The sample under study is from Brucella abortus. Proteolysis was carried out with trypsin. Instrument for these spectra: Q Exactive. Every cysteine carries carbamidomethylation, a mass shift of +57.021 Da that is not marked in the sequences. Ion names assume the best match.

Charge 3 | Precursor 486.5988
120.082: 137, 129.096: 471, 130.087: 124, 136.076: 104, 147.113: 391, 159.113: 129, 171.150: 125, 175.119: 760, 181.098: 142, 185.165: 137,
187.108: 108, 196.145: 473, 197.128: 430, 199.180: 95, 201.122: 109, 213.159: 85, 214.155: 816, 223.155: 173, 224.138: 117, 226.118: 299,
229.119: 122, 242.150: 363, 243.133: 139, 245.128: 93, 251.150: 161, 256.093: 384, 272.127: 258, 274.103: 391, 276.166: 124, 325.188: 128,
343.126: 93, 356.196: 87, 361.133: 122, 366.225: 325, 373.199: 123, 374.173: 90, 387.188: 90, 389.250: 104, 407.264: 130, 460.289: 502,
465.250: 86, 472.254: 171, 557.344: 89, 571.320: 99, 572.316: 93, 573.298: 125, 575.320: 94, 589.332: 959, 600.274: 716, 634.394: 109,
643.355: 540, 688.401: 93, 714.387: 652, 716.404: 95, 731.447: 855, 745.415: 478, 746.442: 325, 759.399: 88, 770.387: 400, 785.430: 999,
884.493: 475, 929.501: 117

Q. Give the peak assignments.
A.
  136.076 imm Y
  175.119 y1+
  223.155 a2+
  243.133 b4++
  251.150 b2+
  276.166 y2+
  389.250 y3+
  460.289 y4+
  571.320 y5-H2O+
  589.332 y5+
  600.274 b5+
  688.401 y6+
  745.415 y7+
  770.387 b7+

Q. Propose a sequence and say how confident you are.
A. HIAYDIGVEALTR, probability 0.99

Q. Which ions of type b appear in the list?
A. b2, b4, b5 and b7.

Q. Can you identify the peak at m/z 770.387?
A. Assignment for m/z 770.387: b7+, i.e. the first 7 residues (HIAYDIG), charge 1+.

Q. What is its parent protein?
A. N-formylglutamate amidohydrolase (BruAb1_1735, Q57BD1), residues 85 to 97.

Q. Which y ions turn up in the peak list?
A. y1, y2, y3, y4, y5, y6 and y7.